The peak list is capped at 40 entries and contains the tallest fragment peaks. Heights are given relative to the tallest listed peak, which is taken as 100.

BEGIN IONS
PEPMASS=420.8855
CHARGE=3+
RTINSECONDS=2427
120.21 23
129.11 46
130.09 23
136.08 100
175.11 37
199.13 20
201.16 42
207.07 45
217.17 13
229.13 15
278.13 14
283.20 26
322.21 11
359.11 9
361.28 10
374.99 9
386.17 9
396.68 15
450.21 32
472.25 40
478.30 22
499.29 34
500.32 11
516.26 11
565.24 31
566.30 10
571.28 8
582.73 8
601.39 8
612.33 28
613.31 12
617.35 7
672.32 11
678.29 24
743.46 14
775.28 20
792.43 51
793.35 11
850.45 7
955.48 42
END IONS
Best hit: ASFYNLDKFR (confident)
Modified residues: none
Calculated mass: 1259.6299 Da
Backbone bonds with an ion: 6 of 9
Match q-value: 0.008
Source protein: Splicing factor 45 (MGC84102, Q3KQE6)
Organism: Xenopus laevis
Residues the ladder does not order: A1-F3, N5-L6
Assignments:
* 175.11 = y1
* 322.21 = y2
* 450.21 = y3
* 565.24 = y4
* 792.43 = y6
* 396.68 = y6(2+)
* 955.48 = y7
* 478.30 = y7(2+)
* 278.13 = a3
* 283.20 = b5-H2O(2+) or y4(2+)
* 678.29 = y5 or b6-H2O
* 136.08 = Imm-Y
* 566.30 = y4 M+1

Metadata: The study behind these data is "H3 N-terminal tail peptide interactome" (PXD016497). Species sampled: Xenopus laevis. Sample conditions: material: egg extract; extract: biotinylated H3.3 N-terminal tail peptide pull-down, streptavidin beads. Digested with trypsin. Data were collected with HCD fragmentation on Orbitrap Fusion. Fragment tolerance: 0.5 m/z.